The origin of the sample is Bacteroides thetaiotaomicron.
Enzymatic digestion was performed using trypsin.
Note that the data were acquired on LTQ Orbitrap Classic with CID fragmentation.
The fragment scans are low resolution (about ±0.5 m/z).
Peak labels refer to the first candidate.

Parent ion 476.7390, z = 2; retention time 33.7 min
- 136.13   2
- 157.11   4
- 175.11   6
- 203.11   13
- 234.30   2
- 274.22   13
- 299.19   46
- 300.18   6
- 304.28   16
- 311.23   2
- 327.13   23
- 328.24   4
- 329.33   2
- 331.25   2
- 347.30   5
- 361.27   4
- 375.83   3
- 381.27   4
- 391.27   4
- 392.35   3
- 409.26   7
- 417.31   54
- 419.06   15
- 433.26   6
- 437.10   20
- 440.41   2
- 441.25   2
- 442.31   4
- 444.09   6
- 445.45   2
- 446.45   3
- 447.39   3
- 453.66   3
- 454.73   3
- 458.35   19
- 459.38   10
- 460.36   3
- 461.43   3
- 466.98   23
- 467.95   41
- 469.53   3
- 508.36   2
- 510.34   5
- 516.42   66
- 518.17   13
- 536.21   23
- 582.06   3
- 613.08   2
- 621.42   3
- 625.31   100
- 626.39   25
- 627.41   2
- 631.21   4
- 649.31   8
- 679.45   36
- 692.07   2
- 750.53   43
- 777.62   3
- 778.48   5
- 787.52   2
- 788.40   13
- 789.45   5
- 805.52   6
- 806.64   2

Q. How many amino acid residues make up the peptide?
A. It has 8 residues.

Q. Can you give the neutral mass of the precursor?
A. 951.463 Da, which is the difference m/z − 1.00728 multiplied by 2.

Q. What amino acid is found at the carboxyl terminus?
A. Arginine, written R.

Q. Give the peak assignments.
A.
  136.13 imm. Y
  157.11 y1-18
  203.11 b2
  274.22 b3
  304.28 y2
  409.26 a4
  417.31 y3
  419.06 b4-18
  437.10 b4
  467.95 prec-18(2+)
  516.42 y4
  518.17 b5-18
  536.21 b5
  621.42 a6
  649.31 b6
  679.45 y5
  750.53 y6
  778.48 b7

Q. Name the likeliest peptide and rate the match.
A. SDAYVLER, probability 99%

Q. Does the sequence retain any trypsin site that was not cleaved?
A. No, none.

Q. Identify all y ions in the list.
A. y2, y3, y4, y5 and y6.

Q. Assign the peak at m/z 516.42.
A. m/z 516.42, ion y4, the last 4 residues (VLER), charge 1+.